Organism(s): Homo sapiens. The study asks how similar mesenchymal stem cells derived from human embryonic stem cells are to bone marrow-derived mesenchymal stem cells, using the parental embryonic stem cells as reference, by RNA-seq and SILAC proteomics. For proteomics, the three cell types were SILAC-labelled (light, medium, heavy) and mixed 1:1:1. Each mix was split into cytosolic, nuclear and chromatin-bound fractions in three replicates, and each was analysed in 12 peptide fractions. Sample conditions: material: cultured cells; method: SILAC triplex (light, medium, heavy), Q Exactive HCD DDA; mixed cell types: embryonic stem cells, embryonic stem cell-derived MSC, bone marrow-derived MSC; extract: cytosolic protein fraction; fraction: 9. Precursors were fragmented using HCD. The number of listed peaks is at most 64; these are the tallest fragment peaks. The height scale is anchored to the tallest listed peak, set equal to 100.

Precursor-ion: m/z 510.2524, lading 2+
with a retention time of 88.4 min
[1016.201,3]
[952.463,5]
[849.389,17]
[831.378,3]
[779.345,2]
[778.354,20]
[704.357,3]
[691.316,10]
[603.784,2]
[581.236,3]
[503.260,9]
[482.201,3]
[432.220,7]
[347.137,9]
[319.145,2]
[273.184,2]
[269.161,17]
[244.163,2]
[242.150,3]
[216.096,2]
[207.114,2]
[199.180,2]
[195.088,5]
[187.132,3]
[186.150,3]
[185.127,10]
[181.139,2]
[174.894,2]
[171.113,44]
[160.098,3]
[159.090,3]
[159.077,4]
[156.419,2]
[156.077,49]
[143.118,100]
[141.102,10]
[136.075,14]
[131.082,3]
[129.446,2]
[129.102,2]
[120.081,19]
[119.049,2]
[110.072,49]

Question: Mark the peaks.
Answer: y1 +H (156.077), y2 +L (269.161), y3 +Y (432.220), y4 +A (503.260), y6 +GM (691.316), y7 +S (778.354), y8 +A (849.389), b2 +GI (171.113), b3 +A (242.150), y8-H2O (831.378), a2 (143.118), int(AS-CO) (131.082), int(AS) (159.077), int(IA) (185.127), int(ASG) (216.096), int(ASGM) (347.137), immonium H (110.072), immonium Y (136.075)

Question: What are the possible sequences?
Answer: GIASGMAYLH
How sure: 99%